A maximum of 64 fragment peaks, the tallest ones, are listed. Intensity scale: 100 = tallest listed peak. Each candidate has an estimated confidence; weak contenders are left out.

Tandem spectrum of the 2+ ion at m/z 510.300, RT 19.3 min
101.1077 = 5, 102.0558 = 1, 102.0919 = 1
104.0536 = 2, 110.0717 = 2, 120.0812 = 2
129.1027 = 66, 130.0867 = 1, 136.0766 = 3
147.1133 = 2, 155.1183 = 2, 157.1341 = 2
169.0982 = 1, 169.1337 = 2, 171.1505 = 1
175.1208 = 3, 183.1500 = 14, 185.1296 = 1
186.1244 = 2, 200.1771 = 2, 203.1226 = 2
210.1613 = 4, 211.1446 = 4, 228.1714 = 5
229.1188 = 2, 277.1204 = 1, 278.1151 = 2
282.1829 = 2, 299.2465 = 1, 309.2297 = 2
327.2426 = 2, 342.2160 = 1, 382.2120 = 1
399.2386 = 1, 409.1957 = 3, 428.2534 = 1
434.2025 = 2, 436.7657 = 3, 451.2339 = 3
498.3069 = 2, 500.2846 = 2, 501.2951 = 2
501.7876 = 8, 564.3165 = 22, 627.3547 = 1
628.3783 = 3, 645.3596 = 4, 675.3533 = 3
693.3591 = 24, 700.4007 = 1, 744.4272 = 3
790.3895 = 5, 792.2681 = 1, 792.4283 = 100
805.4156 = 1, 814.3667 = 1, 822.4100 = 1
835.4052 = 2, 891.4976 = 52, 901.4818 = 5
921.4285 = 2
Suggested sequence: KVVEIREF
Est. probability: 99%
Theoretical neutral mass: 1018.5811 Da
Matched intensity: 62%
Cleavages seen: 5 of 7
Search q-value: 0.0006
Protein match: Coenzyme F420 hydrogenase subunit alpha (fruA, Q6LXG9)
Residues: 407-414
Taxon: Methanococcus maripaludis
Peak identities:
101.1077 = 5 "a1", 102.0558 = 1 "E immonium", 102.0919 = 1 "unassigned"
104.0536 = 2 "unassigned", 110.0717 = 2 "unassigned", 120.0812 = 2 "F immonium"
129.1027 = 66 "unassigned", 130.0867 = 1 "unassigned", 136.0766 = 3 "unassigned"
147.1133 = 2 "unassigned", 155.1183 = 2 "unassigned", 157.1341 = 2 "unassigned"
169.0982 = 1 "unassigned", 169.1337 = 2 "unassigned", 171.1505 = 1 "unassigned"
175.1208 = 3 "unassigned", 183.1500 = 14 "unassigned", 185.1296 = 1 "unassigned"
186.1244 = 2 "unassigned", 200.1771 = 2 "a2", 203.1226 = 2 "unassigned"
210.1613 = 4 "b2-H2O", 211.1446 = 4 "b2-NH3", 228.1714 = 5 "b2"
229.1188 = 2 "int(VE)", 277.1204 = 1 "y2-H2O", 278.1151 = 2 "unassigned"
282.1829 = 2 "unassigned", 299.2465 = 1 "a3", 309.2297 = 2 "b3-H2O"
327.2426 = 2 "b3", 342.2160 = 1 "unassigned", 382.2120 = 1 "unassigned"
399.2386 = 1 "int(EIR)", 409.1957 = 3 "unassigned", 428.2534 = 1 "unassigned"
434.2025 = 2 "y3-NH3", 436.7657 = 3 "unassigned", 451.2339 = 3 "y3"
498.3069 = 2 "int(VEIR)", 500.2846 = 2 "unassigned", 501.2951 = 2 "parent-H2O++"
501.7876 = 8 "parent-NH3++", 564.3165 = 22 "y4", 627.3547 = 1 "unassigned"
628.3783 = 3 "unassigned", 645.3596 = 4 "unassigned", 675.3533 = 3 "y5-H2O"
693.3591 = 24 "y5", 700.4007 = 1 "unassigned", 744.4272 = 3 "unassigned"
790.3895 = 5 "unassigned", 792.2681 = 1 "unassigned", 792.4283 = 100 "y6"
805.4156 = 1 "unassigned", 814.3667 = 1 "unassigned", 822.4100 = 1 "unassigned"
835.4052 = 2 "unassigned", 891.4976 = 52 "y7", 901.4818 = 5 "unassigned"
921.4285 = 2 "unassigned"

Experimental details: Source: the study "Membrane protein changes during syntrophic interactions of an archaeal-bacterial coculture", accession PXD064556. Species in the dataset: Nitratidesulfovibrio vulgaris str. Hildenborough and Methanococcus maripaludis S2. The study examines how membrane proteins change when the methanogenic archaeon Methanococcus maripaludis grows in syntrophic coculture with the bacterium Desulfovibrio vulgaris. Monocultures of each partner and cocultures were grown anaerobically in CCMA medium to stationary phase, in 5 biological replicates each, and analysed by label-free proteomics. Sample conditions: material: whole cells; medium: CCMA medium, anaerobic, 37 °C; time: stationary phase. Cleaved with trypsin. Instrument: Orbitrap Exploris 480, HCD.